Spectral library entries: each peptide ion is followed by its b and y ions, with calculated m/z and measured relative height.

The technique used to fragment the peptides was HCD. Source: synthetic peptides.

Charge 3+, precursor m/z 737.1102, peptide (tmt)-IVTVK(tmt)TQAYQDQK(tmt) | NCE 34
343.25 62 b1
376.28 62 y1
442.32 28 b2
500.35 22 b5++
504.33 100 y2
543.37 34 b3
550.88 23 b6++
614.91 50 b7++
619.36 37 y3
650.42 37 b8++
731.96 21 b9++
747.42 27 y4
784.45 17 y9++
795.98 22 b10++
853.50 81 b11++
884.50 36 y11++
910.48 24 y5
934.04 75 y12++
981.52 22 y6

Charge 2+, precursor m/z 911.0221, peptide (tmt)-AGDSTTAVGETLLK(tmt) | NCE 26
301.21 13 b1
376.28 44 y1
473.26 100 b3
489.36 18 y2
560.29 10 b4
602.44 12 y3
661.34 13 b5
703.49 18 y4
762.38 16 b6
833.42 28 b7
889.56 69 y6
932.49 43 b8
988.62 22 y7
1059.66 10 y8
1118.55 16 b10
1160.71 10 y9
1219.60 7 b11
1261.76 3 y10
1332.68 13 b12
1348.79 46 y11
1445.77 19 b13
1520.84 5 y13

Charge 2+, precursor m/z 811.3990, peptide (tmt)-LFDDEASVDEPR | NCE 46
175.12 52 y1
272.17 100 y2
343.25 25 b1
401.21 13 y3
490.32 6 b2
516.24 2 y4
605.35 15 b3
702.34 2 y6
720.38 28 b4
773.38 4 y7
849.42 16 b5
902.42 4 y8
920.46 4 b6
1007.49 3 b7
1017.45 3 y9

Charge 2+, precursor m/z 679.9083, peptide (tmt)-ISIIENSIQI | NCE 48
132.10 12 y1
260.16 4 y2
343.25 40 b1
430.29 100 b2
543.37 98 b3
656.45 45 b4
785.50 35 b5
899.54 14 b6
986.57 1 b7

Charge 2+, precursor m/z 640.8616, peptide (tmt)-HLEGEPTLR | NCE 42
175.12 100 y1
288.20 10 y2
333.69 10 b4++
367.23 82 b1
398.21 13 b5++
446.74 8 b6++
480.31 28 b2
486.30 90 y4
497.26 3 b7++
609.36 26 b3
615.35 4 y5
666.38 16 b4
672.37 33 y6
795.42 48 b5
801.41 19 y7
914.49 23 y8
993.52 5 b7

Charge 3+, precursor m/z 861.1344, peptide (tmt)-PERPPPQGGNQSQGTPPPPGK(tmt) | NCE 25
314.21 11 y4++
362.73 8 y5++
376.28 1 y1
411.26 100 y6++
456.27 3 b2
490.29 1 y8++
530.35 4 y3
612.37 8 b3
627.40 15 y4
694.37 2 b11++
724.46 18 y5
737.88 5 b12++
801.91 9 b13++
821.51 55 y6
830.42 8 b14++
880.95 89 b15++
922.56 2 y7
929.47 5 b16++
978.00 2 b17++
979.58 5 y8
985.52 9 y18++
1063.57 3 y19++
1760.89 14 b15

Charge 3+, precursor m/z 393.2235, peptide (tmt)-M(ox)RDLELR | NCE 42
175.12 100 y1
265.67 3 y4++
288.20 69 y2
377.21 4 b1
401.23 15 y6++
417.25 40 y3
530.33 31 y4
645.36 18 y5

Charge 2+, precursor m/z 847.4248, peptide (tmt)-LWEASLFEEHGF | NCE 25
343.25 15 b1
360.17 49 y3
489.21 18 y4
618.25 7 y5
658.38 9 b3
729.41 7 b4
736.37 100 b10++
764.89 80 b11++
816.45 9 b5
878.40 2 y7
929.53 18 b6
965.44 3 y8
1036.47 3 y9
1076.60 13 b7
1205.64 19 b8
1334.68 44 b9
1351.60 5 y11